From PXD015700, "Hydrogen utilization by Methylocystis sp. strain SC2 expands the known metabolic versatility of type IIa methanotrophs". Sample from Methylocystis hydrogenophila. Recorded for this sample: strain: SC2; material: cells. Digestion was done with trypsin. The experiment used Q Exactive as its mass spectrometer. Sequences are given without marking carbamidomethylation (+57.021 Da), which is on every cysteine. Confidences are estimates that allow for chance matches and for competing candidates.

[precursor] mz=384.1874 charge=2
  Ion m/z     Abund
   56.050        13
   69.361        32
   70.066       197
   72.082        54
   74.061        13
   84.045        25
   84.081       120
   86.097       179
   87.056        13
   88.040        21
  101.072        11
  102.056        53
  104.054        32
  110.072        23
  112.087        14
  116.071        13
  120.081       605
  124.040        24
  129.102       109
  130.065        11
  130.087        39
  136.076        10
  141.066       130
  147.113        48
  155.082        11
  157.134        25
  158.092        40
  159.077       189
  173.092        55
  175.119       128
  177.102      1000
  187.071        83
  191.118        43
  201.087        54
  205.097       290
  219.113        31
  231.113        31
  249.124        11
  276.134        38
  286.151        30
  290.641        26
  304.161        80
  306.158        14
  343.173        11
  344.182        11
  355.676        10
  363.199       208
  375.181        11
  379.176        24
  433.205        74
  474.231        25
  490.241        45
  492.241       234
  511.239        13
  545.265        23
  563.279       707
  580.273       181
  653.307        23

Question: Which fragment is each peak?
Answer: 175.119 [y1 +R], 363.199 [y3 +ST], 492.241 [y4 +E], 563.279 [y5 +A], 355.676 [y6++ +F], 205.097 [b2 +GF], 276.134 [b3 +A], 158.092 [y1-NH3], 474.231 [y4-H2O], 545.265 [y5-H2O], 177.102 [a2], 375.181 [parent-H2O++], 173.092 [internal-AE-CO], 191.118 [internal-FA-CO], 201.087 [internal-AE], 219.113 [internal-FA], 74.061 [Imm-T], 84.045 [Imm-E-H2O], 102.056 [Imm-E], 112.087 [Imm-R-NH3], 120.081 [Imm-F]

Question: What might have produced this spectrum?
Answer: GFAESTR
Confidence: 95%

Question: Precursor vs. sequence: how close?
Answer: Theoretical m/z = 384.1878, thus error = -0.9 ppm.

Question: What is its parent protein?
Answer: Alpha/beta hydrolase (LMG27198_31130, A0A9W6GW14, Methylocystis echinoides), residues 165 to 171 (not unique: other genes encoding it, 2).

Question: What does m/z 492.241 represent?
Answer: What appears at m/z 492.241 is y4, namely the last 4 residues (ESTR), charge 1+.

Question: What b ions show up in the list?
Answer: b2 and b3.